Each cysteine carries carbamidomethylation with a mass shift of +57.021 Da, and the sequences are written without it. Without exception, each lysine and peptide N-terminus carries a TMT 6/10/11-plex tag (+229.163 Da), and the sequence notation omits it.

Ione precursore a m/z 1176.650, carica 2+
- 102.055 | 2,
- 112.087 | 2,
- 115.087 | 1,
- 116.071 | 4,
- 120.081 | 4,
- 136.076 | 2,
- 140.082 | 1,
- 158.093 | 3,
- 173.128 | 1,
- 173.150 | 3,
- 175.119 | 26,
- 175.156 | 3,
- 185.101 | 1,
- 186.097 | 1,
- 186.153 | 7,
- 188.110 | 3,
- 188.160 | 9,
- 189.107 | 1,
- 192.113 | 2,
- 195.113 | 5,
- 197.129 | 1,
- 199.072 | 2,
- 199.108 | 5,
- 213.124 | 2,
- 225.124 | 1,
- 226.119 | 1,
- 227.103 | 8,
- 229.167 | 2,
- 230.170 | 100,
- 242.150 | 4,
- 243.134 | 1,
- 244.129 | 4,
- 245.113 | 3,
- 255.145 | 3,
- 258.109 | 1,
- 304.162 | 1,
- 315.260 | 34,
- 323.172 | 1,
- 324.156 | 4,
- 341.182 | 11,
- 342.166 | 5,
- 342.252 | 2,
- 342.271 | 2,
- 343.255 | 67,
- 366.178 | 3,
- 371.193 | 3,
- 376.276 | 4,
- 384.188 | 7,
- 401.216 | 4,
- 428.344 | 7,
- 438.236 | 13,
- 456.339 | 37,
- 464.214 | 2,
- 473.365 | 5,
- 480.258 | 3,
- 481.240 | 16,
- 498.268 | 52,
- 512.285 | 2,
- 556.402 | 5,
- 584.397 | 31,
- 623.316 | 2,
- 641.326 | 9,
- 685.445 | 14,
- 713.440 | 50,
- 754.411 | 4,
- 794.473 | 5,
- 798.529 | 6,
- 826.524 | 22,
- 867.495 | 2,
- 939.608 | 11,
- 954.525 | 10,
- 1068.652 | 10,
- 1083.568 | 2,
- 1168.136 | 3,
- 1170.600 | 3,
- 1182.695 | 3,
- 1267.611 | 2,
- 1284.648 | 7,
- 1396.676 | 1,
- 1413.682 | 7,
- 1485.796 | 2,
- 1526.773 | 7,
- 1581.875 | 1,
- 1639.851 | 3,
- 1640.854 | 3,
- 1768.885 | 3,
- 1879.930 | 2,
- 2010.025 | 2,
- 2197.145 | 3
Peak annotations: 102.055 imm E | 112.087 imm R-NH3 | 158.093 y1-NH3 | 175.119 y1 | 195.113 internal PP | 199.108 internal PE-CO | 225.124 internal EI-H2O | 227.103 internal PE | 230.170 whole tag | 242.150 internal LQ | 243.134 internal EI | 258.109 internal QE | 304.162 y2 | 315.260 a1 | 324.156 internal PPE | 343.255 b1 | 371.193 internal LQE | 384.188 y3-NH3 | 401.216 y3 | 428.344 a2 | 456.339 b2 | 480.258 y4-H2O | 481.240 y4-NH3 | 498.268 y4 | 556.402 a3 | 584.397 b3 | 623.316 y5-H2O | 641.326 y5 | 685.445 a4 | 713.440 b4 | 754.411 y6 | 798.529 a5 | 826.524 b5 | 867.495 y7 | 939.608 b6 | 954.525 y8 | 1068.652 b7 | 1083.568 y9 | 1168.136 prec-NH3++ | 1170.600 y10 | 1182.695 b8 | 1267.611 y11-NH3 | 1284.648 y11 | 1413.682 y12 | 1485.796 b11 | 1526.773 y13 | 1639.851 y14 | 1640.854 y14 iso1 | 1768.885 y15 | 1879.930 y16-NH3 | 2010.025 y17
Best hit: LLQEILENSESLLE[Methyl]PPER, 0.90
Elemental formula: C101[13C]4H175N24[15N]O35
Theoretical neutral mass: 2351.2787 Da
Explained intensity: 83%
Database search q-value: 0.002
From protein: Junctophilin-2 (Jph2, Q9ET78)
Residues whose order the peaks leave open: none

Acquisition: Origin (species): Mus musculus. Conditions of this sample: strain: C57BL/6 background; material: tibialis anterior muscle; health: mixed: healthy and Duchenne muscular dystrophy models; multiplexed genotypes: wild type, mdx, mdx52 (3 mice each); fraction: IEF fraction 25. The proteins underwent trypsin digestion. Instrument: Q Exactive; fragmentation: HCD.